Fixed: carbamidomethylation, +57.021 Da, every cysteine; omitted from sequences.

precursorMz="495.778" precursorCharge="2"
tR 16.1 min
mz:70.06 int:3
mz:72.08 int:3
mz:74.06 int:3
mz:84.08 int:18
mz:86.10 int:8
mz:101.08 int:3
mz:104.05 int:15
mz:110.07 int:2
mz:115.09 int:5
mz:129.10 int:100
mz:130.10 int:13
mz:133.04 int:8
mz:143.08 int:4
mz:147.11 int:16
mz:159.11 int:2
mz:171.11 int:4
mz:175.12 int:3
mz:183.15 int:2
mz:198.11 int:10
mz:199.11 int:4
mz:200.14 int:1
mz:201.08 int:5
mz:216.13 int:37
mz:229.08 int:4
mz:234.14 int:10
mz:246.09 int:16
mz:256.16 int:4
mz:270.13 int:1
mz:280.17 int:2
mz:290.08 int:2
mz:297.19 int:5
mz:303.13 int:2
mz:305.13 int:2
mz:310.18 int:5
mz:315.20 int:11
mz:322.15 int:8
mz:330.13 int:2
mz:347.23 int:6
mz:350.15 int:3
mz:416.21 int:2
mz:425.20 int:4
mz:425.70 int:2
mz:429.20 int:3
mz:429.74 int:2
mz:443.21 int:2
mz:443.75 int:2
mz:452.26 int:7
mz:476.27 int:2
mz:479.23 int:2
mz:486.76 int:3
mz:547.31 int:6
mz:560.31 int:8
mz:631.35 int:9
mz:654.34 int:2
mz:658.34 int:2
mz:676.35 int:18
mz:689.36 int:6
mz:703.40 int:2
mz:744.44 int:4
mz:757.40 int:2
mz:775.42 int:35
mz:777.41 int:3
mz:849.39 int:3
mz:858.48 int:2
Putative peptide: SKVEAELSK (near certain)
Modified residues: none
Formula: C42H75N11O16
Explained intensity: 57%
Bonds covered: 8 of 8
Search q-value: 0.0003
Neutral mass: 989.541 Da
Order not shown by the fragments: none
Matched peaks:
mz:70.06 int:3 ?
mz:72.08 int:3 V immonium
mz:74.06 int:3 ?
mz:84.08 int:18 ?
mz:86.10 int:8 L/I immonium
mz:101.08 int:3 ?
mz:104.05 int:15 ?
mz:110.07 int:2 ?
mz:115.09 int:5 ?
mz:129.10 int:100 y1-H2O+
mz:130.10 int:13 ?
mz:133.04 int:8 ?
mz:143.08 int:4 ?
mz:147.11 int:16 y1+
mz:159.11 int:2 ?
mz:171.11 int:4 ?
mz:175.12 int:3 ?
mz:183.15 int:2 ?
mz:198.11 int:10 ?
mz:199.11 int:4 b2-NH3+
mz:200.14 int:1 ?
mz:201.08 int:5 ?
mz:216.13 int:37 b2+
mz:229.08 int:4 ?
mz:234.14 int:10 y2+
mz:246.09 int:16 ?
mz:256.16 int:4 ?
mz:270.13 int:1 ?
mz:280.17 int:2 ?
mz:290.08 int:2 ?
mz:297.19 int:5 b3-H2O+
mz:303.13 int:2 ?
mz:305.13 int:2 ?
mz:310.18 int:5 ?
mz:315.20 int:11 b3+
mz:322.15 int:8 ?
mz:330.13 int:2 internal-EAE
mz:347.23 int:6 y3+
mz:350.15 int:3 ?
mz:416.21 int:2 ?
mz:425.20 int:4 ?
mz:425.70 int:2 ?
mz:429.20 int:3 internal-VEAE
mz:429.74 int:2 ?
mz:443.21 int:2 ?
mz:443.75 int:2 y8-NH3++
mz:452.26 int:7 y8++
mz:476.27 int:2 y4+
mz:479.23 int:2 ?
mz:486.76 int:3 ?
mz:547.31 int:6 y5+
mz:560.31 int:8 ?
mz:631.35 int:9 ?
mz:654.34 int:2 ?
mz:658.34 int:2 y6-H2O+
mz:676.35 int:18 y6+
mz:689.36 int:6 ?
mz:703.40 int:2 ?
mz:744.44 int:4 ?
mz:757.40 int:2 b7+
mz:775.42 int:35 y7+
mz:777.41 int:3 ?
mz:849.39 int:3 ?
mz:858.48 int:2 ?

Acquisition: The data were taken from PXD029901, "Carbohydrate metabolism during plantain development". The sample was taken from Musa AAB Group. Digestion protease: trypsin. Which instrument? Q Exactive.